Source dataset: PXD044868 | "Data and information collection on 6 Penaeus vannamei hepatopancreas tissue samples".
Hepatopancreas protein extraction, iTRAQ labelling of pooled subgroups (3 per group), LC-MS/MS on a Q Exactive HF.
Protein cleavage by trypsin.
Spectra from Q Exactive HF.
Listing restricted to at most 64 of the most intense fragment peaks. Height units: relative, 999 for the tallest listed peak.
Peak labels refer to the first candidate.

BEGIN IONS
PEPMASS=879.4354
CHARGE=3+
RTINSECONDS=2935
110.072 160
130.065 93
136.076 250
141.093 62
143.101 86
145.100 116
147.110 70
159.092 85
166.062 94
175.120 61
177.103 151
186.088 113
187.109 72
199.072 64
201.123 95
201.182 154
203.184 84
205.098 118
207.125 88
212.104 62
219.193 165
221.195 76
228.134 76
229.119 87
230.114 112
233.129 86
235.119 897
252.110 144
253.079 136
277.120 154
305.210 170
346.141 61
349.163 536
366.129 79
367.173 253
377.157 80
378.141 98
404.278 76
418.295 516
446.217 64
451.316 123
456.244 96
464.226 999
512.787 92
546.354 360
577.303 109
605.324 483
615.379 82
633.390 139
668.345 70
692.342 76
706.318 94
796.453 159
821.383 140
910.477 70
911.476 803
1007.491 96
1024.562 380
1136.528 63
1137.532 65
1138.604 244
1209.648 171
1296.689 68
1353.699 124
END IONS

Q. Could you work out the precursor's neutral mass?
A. That works out to 2635.284 Da: (m/z − 1.00728) × 3.

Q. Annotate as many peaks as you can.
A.
H immonium	110.072
Y immonium	136.076
int. GF-CO	177.103
int. NA	186.088
int. SV	187.109
int. DI-CO	201.123
int. GF	205.098
int. PH-CO	207.125
y2-H2O	212.104
int. IN	228.134
int. DI	229.119
y2	230.114
int. PH	235.119
int. HN	252.110
int. FE	277.120
y3-H2O	349.163
int. SYD	366.129
y3	367.173
b1	418.295
y4-H2O	446.217
y4	464.226
b2	546.354
y5	577.303
b3-H2O	615.379
b3	633.390
y6	692.342
b4	796.453
y7	821.383
b5	911.476
y9	1007.491
b6	1024.562
y10	1136.528
y10 M+1	1137.532
b7	1138.604
b8	1209.648
b9	1296.689
b10	1353.699

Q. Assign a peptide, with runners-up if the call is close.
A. (itraq8)-IQSYDINASGFESVEDIPHNP (very strong, 99%)

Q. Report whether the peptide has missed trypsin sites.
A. There are none.

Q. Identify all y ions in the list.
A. y2, y3, y4, y5, y6, y7, y9 and y10.

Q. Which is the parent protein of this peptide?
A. Uncharacterized protein (C7M84_014059, A0A3R7PIQ1), residues 649 to 669.

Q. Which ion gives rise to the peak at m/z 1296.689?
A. The peak at m/z 1296.689 is b9: the first 9 residues (IQSYDINAS), charge 1+.